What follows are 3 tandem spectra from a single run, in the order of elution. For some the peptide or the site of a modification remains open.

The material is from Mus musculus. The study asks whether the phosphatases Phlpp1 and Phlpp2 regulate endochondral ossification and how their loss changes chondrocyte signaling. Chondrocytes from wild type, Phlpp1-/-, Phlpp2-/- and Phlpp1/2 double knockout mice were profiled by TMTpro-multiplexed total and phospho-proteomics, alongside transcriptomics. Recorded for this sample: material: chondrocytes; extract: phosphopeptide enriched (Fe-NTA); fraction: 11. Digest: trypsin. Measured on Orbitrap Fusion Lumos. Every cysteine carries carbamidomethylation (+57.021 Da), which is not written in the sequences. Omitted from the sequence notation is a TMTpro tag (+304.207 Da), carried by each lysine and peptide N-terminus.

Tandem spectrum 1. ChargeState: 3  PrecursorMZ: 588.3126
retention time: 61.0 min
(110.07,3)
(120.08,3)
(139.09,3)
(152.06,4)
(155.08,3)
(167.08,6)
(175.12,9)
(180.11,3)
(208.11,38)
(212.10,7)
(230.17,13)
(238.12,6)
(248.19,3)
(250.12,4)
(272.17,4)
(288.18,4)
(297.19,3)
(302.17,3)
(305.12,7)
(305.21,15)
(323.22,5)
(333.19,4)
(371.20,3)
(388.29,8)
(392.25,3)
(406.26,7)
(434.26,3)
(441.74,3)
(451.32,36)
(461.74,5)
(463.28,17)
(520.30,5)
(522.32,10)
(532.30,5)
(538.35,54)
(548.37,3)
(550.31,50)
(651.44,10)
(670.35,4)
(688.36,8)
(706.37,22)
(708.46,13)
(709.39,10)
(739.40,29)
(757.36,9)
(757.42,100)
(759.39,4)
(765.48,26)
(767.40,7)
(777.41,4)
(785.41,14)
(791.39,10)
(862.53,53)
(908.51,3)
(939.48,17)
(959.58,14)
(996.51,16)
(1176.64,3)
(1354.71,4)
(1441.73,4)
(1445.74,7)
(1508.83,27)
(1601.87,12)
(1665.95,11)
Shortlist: {"TGSSS[+79.9663]PPGGLSK": "90%", "TGSS[+79.9663]SPPGGLSK": "5%"}
Too few site-determining ions to place the modification firmly.
Cleavages seen: 10 of 11
Source protein: Paxillin (Pxn, Q8VI36)
Observed mass: 1761.916 Da
Ions assigned (top candidate): 451.32 [y1+]; 538.35 [y2+]; 651.44 [y3+]; 708.46 [y4+]; 765.48 [y5+]; 862.53 [y6+]; 959.58 [y7+]; 406.26 [b1+]; 463.28 [b2+]; 550.31 [b3+]; 532.30 [b3-H2O+]; 706.37 [b5-H3PO4+]; 522.32 [a3+]; 212.10 [int PGG]; 305.21 [whole tag]

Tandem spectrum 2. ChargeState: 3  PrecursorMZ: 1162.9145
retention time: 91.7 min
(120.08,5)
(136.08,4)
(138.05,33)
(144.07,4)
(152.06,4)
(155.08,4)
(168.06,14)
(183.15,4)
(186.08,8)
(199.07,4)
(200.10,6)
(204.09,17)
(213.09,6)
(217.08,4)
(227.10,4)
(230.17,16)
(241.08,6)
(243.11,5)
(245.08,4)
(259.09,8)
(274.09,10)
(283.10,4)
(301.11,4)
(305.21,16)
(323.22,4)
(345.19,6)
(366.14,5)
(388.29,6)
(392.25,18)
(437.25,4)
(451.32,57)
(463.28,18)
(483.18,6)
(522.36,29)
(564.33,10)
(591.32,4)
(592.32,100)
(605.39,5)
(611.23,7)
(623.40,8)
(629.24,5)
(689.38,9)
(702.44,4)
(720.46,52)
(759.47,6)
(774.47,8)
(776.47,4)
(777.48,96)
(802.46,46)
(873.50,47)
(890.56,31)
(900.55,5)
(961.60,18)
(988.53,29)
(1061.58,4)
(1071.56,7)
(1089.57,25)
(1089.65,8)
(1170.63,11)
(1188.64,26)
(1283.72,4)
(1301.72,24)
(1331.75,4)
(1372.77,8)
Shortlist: {"SAEPLANTVLAS[+79.9663]ETEEEGNAQALGPTAK": "60%", "SAEPLANTVLASET[+79.9663]EEEGNAQALGPTAK": "25%"}
Too few site-determining ions to place the modification firmly.
Source protein: Treacle protein (Tcof1, O08784)
Observed mass: 3485.722 Da
Ions assigned (top candidate): 451.32 [y1+]; 522.36 [y2+]; 623.40 [y3+]; 720.46 [y4+]; 777.48 [y5+]; 890.56 [y6+]; 961.60 [y7+]; 1089.65 [y8+]; 1331.75 [y11+]; 392.25 [b1+]; 463.28 [b2+]; 592.32 [b3+]; 689.38 [b4+]; 802.46 [b5+]; 873.50 [b6+]; 605.39 [y3-H2O+]; 702.44 [y4-H2O+]; 759.47 [y5-H2O+]; 1071.56 [b8-NH3+]; 1170.63 [b9-NH3+]; 1283.72 [b10-NH3+]; 564.33 [a3+]; 774.47 [a5+]; 155.08 [int GP]; 200.10 [int AQ]; 227.10 [int EP]; 241.08 [int EE-H2O]; 243.11 [int GNA]; 259.09 [int EE]; 283.10 [int EGN-H2O]; 301.11 [int EGN]; 305.21 [whole tag]

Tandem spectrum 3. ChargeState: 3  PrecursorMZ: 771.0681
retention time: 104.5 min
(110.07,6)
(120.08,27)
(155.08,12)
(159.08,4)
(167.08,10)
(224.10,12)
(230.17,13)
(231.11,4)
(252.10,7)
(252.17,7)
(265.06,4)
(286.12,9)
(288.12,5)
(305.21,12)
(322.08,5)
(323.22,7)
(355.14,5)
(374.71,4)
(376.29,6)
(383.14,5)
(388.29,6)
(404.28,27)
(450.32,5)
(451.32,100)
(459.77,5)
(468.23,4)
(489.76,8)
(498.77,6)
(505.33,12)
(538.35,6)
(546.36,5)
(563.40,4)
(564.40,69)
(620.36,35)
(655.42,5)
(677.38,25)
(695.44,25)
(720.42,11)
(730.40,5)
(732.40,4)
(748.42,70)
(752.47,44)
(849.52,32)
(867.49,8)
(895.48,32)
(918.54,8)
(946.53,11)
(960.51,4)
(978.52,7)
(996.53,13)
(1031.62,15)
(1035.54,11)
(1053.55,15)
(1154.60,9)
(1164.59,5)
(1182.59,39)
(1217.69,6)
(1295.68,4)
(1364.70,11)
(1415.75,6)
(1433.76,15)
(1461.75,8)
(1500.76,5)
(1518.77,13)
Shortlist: {"VTN[+0.9840]GAFT[+79.9663]GEISPGMIK": "75%"}
Observed mass: 2310.182 Da
Ions assigned: 451.32 [y1+]; 564.40 [y2+]; 695.44 [y3+]; 752.47 [y4+]; 849.52 [y5+]; 404.28 [b1+]; 505.33 [b2+]; 620.36 [b3+]; 677.38 [b4+]; 748.42 [b5+]; 895.48 [b6+]; 918.54 [y6-H2O+]; 459.77 [y6-H2O++]; 1031.62 [y7-H2O+]; 1217.69 [y9-H2O+]; 730.40 [b5-H2O+]; 978.52 [b7-H3PO4+]; 1035.54 [b8-H3PO4+]; 1164.59 [b9-H3PO4+]; 1364.70 [b11-H3PO4+]; 1461.75 [b12-H3PO4+]; 1518.77 [b13-H3PO4+]; 376.29 [a1+]; 720.42 [a5+]; 867.49 [a6+]; 155.08 [int PG]; 286.12 [int PGM]; 120.08 [F immonium]; 305.21 [whole tag]